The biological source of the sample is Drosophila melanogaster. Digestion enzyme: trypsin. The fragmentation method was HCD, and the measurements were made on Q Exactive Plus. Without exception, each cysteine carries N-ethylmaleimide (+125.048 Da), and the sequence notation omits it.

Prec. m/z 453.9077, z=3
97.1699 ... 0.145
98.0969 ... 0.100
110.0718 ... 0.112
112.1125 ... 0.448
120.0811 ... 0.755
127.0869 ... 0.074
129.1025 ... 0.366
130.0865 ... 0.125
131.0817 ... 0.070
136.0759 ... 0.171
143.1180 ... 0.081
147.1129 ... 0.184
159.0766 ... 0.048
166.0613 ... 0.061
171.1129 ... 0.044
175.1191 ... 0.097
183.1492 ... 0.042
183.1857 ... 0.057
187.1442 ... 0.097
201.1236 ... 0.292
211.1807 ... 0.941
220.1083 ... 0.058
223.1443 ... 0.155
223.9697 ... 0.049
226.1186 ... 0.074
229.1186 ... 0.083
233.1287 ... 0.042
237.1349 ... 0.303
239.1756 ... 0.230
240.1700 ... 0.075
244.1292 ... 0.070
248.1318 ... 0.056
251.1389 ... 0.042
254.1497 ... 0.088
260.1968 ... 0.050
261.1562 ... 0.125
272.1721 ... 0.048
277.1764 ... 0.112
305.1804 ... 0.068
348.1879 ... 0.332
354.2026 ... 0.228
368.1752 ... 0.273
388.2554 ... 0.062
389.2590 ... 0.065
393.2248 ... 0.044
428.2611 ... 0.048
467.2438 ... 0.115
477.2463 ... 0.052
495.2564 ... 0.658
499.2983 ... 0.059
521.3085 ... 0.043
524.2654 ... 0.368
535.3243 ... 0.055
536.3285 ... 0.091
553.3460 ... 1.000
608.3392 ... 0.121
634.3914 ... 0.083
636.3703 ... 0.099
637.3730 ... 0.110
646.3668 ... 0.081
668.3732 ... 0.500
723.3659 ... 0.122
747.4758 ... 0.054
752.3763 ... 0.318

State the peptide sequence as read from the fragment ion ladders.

The precursor m/z of 453.9077 at charge 3+ translates to a neutral mass of 1358.701 Da.

The y-ion series, read from the C-terminus, with a start of 19.018 (water plus a proton):
y1 147.1129: +128.0951 = K
y2 261.1562: +114.0433 = N
y3 348.1879: +87.0317 = S
y4 495.2564: +147.0685 = F
y5 608.3392: +113.0828 = L/I
y6 723.3659: +115.0267 = D
How far from the last y ion to MH+? 636.34 = a gap that this step does not resolve

b ladder from the N-terminus, baseline proton = 1.007:
b2 237.1349: +236.1276 = a gap that fits H + V (order open)
b3 368.1752: +131.0403 = M
b4 467.2438: +99.0686 = V
b5 524.2654: +57.0216 = G
b7 752.3763: +228.1109 = a gap that fits D + L/I, or E + V, or M + P (order open)

Joining the ladders at b 524.2654 and y 723.3659: 113.08 = L/I

These steps get as far as [236.1276 Da]MVGLDLFSNK, leaving the gaps open. Any L could be I.

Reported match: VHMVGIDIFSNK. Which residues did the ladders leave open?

236.1276: VH, 236.127 by calculation
Peptide mass: 1358.702 Da (calculated).

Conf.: 0.99
Ion assignments: 110.0718 is imm H; 120.0811 is imm F; 129.1025 is y1-H2O; 130.0865 is y1-NH3; 131.0817 is y2²⁺; 147.1129 is y1; 237.1349 is b2; 244.1292 is y2-NH3; 248.1318 is y4²⁺; 261.1562 is y2; 348.1879 is y3; 368.1752 is b3; 467.2438 is b4; 477.2463 is y4-H2O; 495.2564 is y4; 524.2654 is b5; 608.3392 is y5; 723.3659 is y6; 752.3763 is b7